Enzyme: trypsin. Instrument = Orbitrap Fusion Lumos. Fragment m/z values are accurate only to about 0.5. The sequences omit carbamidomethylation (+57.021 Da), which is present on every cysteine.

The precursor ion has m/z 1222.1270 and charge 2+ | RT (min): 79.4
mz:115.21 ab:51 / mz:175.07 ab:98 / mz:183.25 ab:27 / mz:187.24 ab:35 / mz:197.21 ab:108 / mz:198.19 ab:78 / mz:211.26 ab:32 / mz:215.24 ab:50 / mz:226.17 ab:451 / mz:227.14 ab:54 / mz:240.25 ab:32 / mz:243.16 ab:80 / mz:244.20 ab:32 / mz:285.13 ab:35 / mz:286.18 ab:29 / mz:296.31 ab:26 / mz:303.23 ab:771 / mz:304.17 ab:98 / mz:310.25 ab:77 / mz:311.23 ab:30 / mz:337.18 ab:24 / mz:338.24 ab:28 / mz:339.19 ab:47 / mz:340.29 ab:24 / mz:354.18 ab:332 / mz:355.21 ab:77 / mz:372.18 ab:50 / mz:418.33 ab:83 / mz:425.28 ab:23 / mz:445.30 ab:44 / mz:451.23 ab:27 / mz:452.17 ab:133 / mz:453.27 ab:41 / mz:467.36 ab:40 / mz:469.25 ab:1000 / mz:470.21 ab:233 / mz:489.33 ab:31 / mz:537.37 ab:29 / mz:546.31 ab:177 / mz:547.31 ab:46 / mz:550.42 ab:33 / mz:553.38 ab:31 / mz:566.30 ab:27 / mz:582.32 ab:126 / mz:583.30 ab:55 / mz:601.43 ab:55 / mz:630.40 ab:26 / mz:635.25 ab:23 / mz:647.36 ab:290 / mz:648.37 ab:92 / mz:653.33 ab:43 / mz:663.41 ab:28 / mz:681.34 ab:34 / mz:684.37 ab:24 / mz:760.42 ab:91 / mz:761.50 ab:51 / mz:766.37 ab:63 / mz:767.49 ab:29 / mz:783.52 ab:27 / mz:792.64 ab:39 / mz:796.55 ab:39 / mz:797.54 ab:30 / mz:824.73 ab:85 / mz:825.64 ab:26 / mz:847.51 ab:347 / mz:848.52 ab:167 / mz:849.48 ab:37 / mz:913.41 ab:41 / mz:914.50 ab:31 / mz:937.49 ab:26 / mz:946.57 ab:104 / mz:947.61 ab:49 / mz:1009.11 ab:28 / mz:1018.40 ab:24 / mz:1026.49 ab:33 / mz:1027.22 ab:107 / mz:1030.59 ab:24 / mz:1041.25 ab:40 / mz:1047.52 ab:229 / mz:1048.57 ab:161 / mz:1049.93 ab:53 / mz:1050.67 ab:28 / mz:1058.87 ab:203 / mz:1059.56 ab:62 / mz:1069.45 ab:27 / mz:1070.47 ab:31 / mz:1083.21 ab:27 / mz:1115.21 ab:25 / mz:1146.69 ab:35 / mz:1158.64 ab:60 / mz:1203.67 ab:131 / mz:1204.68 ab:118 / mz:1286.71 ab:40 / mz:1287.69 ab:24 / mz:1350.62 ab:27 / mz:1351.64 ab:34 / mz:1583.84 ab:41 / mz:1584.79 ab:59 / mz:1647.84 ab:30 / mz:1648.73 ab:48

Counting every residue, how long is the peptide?
It has 23 residues.

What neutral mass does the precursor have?
The expression (m/z − 1.00728) × 2 evaluates to 2442.239 Da.

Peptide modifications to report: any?
Yes: oxidation on M11.

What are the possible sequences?
ITLPQQDPSLM[+15.9949]GVTVSITGADQR
Confidence: 99%

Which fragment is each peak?
175.07 = y1, 187.24 = a2, 197.21 = b2-H2O, 215.24 = b2, 285.13 = y2-H2O, 303.23 = y2, 310.25 = b3-H2O, 418.33 = y3, 425.28 = b4, 489.33 = y4, 546.31 = y5, 547.31 = y5 isotope, 553.38 = b5, 630.40 = y6-NH3, 647.36 = y6, 648.37 = y6 isotope, 663.41 = b6-H2O, 681.34 = b6, 760.42 = y7, 761.50 = y7 isotope, 796.55 = b7, 824.73 = y16^2+, 847.51 = y8, 848.52 = y8 isotope, 946.57 = y9, 947.61 = y9 isotope, 1030.59 = y10-NH3, 1047.52 = y10, 1048.57 = y10 isotope, 1058.87 = y20^2+, 1115.21 = y21^2+, 1146.69 = y11, 1203.67 = y12, 1204.68 = y12 isotope, 1350.62 = y13, 1647.84 = y16